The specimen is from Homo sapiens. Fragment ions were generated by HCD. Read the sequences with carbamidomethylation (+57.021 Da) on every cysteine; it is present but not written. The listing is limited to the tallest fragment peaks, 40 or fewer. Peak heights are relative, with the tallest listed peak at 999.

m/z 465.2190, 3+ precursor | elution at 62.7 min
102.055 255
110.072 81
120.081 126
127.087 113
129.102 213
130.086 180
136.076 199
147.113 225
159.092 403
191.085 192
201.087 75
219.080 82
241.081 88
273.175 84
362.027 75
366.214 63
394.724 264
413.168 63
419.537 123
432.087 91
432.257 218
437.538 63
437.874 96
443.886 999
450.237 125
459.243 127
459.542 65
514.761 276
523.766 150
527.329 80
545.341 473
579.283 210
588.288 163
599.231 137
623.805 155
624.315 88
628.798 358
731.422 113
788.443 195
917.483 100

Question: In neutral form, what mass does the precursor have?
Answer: 1392.635 Da; that is (m/z − 1.00728) times 3.

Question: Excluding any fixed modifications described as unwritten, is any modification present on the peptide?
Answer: Yes. What should be reported: oxidation on M1.

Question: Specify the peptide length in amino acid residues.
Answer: It has 11 residues.

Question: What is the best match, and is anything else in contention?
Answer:
* M(ox)AEEEGWIREK, probability 99%

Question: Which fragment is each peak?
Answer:
| m/z | ion |
|---|---|
| 147.113 | y1 +K |
| 432.257 | y3 +RE |
| 545.341 | y4 +I |
| 273.175 | y4²⁺ |
| 731.422 | y5 +W |
| 366.214 | y5²⁺ |
| 788.443 | y6 +G |
| 394.724 | y6²⁺ |
| 917.483 | y7 +E |
| 459.243 | y7²⁺ |
| 523.766 | y8²⁺ +E |
| 588.288 | y9²⁺ +E |
| 623.805 | y10²⁺ +A |
| 219.080 | b2 +M(ox)A |
| 129.102 | y1-H2O |
| 130.086 | y1-NH3 |
| 527.329 | y4-H2O |
| 450.237 | y7-H2O²⁺ |
| 514.761 | y8-H2O²⁺ |
| 579.283 | y9-H2O²⁺ |
| 413.168 | b4-CH4SO |
| 599.231 | b6-CH4SO |
| 191.085 | a2 |
| 443.886 | precursor-CH4SO³⁺ |
| 459.542 | precursor-NH3³⁺ |
| 201.087 | internal-AE |
| 102.055 | immonium E |
| 159.092 | immonium W |